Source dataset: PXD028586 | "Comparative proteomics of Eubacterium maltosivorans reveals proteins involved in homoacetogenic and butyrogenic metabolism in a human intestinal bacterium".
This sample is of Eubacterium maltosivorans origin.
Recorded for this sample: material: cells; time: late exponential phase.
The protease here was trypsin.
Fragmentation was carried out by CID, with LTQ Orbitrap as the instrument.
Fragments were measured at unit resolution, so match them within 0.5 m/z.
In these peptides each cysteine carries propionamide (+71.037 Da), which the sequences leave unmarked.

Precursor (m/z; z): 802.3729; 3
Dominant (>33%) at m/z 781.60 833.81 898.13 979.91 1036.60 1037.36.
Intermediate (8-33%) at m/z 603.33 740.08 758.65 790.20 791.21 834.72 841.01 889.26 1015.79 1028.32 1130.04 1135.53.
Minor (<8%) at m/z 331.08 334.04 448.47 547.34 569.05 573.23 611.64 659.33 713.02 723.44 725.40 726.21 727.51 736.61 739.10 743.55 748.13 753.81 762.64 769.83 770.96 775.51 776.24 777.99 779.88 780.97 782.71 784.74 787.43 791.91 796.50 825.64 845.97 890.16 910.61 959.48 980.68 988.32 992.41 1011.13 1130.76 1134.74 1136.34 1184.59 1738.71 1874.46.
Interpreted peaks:
mz,ion
743.55,y6
1134.74,y9 +LYD
603.33,y10 2+ +A
790.20,y13 2+ +EED
833.81,y14 2+ +S
898.13,y15 2+ +E
979.91,y16 2+ +Y
1036.60,y17 2+ +N
334.04,b2 +M[+15.9949]W
740.08,b5 +NYE
1015.79,b16 2+
780.97,y13-H2O 2+
1028.32,y17-NH3 2+
889.26,y15-H2O 2+ or y15-NH3 2+
796.50,precursor-H2O 3+
ID: M[+15.9949]WNYESEEDALYDVLRLSR 0.98
Mass error: -1.5 ppm; Bond coverage: 9 of 18; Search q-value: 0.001; Order not shown by the fragments: M1-W2, E7-D9, L11-D13, V14-R16, L17-R19